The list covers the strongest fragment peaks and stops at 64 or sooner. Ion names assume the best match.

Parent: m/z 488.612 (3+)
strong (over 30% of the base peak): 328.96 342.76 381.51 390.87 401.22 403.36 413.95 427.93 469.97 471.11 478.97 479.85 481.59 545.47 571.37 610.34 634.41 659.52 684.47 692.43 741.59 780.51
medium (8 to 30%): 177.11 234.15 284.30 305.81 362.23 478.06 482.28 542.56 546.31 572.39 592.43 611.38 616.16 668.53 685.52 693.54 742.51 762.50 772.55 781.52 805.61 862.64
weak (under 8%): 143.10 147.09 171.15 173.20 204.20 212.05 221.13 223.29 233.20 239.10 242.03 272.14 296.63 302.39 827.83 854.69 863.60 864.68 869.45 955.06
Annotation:
147.09  y1
234.15  y2
305.81  y5 2+
342.76  b6 2+
362.23  y6 2+ or b7-H2O 2+
390.87  y7 2+
427.93  b8 2+
482.28  y4
542.56  b10 2+
571.37  b5
572.39  b5 isotope
592.43  y5-H2O
610.34  y5
611.38  y5 isotope
616.16  b11 2+
659.52  b12 2+
684.47  b6
685.52  b6 isotope
741.59  b7
742.51  b7 isotope
762.50  y7-H2O
780.51  y7
781.52  y7 isotope
854.69  b8
Interpretation: LRSDVLGLQTFSK (prob. 0.99)
Modifications: none | Formula: C65H110N18O20 | Calculated mass: 1462.8144 Da | Cleavages seen: 8 of 12 | Precursor neutral mass: 1462.814 Da | Order not shown by the fragments: L1-V5

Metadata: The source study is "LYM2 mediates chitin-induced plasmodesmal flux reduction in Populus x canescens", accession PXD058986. Species of origin: Populus tremula x Populus alba. Conditions of this sample: strain: INRA 717-1B4; material: leaf; extract: chitin bead affinity pull-down, SDS-PAGE gel slice in-gel tryptic digest. The proteins had been digested by trypsin. Spectra from LTQ Orbitrap Velos. Fragments were measured at unit resolution, so match them within 0.5 m/z.